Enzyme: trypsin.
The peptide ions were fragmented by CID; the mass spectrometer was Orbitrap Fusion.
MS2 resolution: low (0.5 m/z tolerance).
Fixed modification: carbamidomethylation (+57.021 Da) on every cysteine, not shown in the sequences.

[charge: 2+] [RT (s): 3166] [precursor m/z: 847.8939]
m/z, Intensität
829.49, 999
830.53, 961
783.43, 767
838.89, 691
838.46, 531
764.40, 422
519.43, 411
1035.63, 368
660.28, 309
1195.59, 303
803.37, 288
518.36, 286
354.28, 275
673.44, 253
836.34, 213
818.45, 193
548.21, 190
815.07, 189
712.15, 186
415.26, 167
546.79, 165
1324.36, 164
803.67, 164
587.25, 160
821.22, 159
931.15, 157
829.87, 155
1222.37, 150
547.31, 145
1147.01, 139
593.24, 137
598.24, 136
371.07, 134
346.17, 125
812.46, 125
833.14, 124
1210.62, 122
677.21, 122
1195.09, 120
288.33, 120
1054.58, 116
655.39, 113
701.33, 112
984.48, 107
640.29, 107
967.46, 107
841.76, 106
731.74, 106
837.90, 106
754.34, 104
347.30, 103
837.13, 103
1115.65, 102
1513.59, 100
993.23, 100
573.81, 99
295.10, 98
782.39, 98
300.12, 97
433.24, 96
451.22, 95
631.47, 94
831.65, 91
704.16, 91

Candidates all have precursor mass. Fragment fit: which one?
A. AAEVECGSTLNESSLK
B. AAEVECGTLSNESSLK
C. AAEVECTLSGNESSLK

Chosen: B (AAEVECGTLSNESSLK). Matches among the b and y ions: 11 for A, 14 for B and 12 for C.

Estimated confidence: firm
Assignments: y3 347.30 | y7 764.40 | y10 1035.63 | y10^2 518.36 | y11 1195.59 | y11^2 598.24 | y15^2 812.46 | b4 371.07 | b6 660.28 | b8 818.45 | prec-18^2 838.89